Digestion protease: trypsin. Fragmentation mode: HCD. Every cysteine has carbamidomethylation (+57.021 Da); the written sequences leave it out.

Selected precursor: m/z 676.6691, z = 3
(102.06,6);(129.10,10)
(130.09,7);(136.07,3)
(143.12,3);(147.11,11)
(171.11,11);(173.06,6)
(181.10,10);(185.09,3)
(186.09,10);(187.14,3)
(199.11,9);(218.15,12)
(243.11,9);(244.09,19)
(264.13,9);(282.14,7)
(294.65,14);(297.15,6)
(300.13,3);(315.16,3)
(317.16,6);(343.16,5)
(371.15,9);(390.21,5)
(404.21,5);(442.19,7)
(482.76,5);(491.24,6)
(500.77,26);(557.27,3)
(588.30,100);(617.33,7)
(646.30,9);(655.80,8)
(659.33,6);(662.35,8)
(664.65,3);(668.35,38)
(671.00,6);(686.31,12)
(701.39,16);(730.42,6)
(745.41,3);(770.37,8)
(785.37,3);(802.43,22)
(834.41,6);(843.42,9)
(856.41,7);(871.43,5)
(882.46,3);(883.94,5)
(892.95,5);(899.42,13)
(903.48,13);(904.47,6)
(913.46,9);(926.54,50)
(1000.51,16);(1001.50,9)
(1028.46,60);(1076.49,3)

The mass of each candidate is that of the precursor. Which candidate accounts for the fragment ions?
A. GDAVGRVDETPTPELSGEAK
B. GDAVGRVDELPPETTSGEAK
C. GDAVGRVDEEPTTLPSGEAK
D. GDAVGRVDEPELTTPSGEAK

Result: C, GDAVGRVDEEPTTLPSGEAK. Totals of matched b and y ions: 11 for A, 11 for B, 18 for C and 14 for D.

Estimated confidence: near certain, 99%
Fragment matches:
  147.11 y1
  218.15 y2
  404.21 y4
  491.24 y5
  588.30 y6
  294.65 y6++
  701.39 y7
  802.43 y8
  903.48 y9
  500.77 y10++
  843.42 y16++
  892.95 y17++
  173.06 b2
  244.09 b3
  343.16 b4
  770.37 b8
  899.42 b9
  1028.46 b10
  129.10 y1-H2O
  130.09 y1-NH3
  834.41 y16-H2O++
  883.94 y17-H2O++
  655.80 b13-NH3++
  315.16 a4
  871.43 a9
  671.00 precursor-NH3+++
  143.12 internal AV-CO
  171.11 internal AV
  181.10 internal PT-H2O
  185.09 internal PS
  199.11 internal PT
  371.15 internal PSGE
  442.19 internal PSGEA
  102.06 immonium E